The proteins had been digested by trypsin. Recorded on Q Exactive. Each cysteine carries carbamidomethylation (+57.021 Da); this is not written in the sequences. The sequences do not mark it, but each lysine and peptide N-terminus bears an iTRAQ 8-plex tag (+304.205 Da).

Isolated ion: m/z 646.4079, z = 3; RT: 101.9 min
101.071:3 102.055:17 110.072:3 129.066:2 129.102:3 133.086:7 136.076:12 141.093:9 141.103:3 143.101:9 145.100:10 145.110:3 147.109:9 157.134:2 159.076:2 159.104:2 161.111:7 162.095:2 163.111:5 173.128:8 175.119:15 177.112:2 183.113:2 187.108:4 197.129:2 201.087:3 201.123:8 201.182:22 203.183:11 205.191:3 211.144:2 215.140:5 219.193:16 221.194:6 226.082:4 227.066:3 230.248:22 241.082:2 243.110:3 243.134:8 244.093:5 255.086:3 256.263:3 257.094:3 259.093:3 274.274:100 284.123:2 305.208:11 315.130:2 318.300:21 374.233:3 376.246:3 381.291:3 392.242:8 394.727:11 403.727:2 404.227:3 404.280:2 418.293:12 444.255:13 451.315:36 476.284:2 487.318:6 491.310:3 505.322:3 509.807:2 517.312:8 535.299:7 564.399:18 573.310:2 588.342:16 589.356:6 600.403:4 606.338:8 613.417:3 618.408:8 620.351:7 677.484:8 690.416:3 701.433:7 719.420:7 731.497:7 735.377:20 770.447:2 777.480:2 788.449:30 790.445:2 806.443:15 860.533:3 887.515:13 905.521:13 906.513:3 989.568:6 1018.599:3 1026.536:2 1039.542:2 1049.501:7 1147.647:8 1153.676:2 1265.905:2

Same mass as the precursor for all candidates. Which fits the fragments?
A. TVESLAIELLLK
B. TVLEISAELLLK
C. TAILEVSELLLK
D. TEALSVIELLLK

D: TEALSVIELLLK. b and y ions matched: 7 for A, 8 for B, 5 for C and 10 for D.

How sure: very high, 99%
Explained peaks: 451.315 y1; 564.399 y2; 677.484 y3; 535.299 b2; 606.338 b3; 719.420 b4; 806.443 b5; 905.521 b6; 1018.599 b7; 1147.647 b8; 788.449 b5-H2O; 887.515 b6-H2O; 102.055 immonium E; 305.208 intact tag
Likely also present: SVEDAQDVSLALTQR, 3+, precursor 646.01. Ions: 175.119 y1; 491.310 b2; 588.342 y5; 620.351 b3; 735.377 b4; 1049.501 b7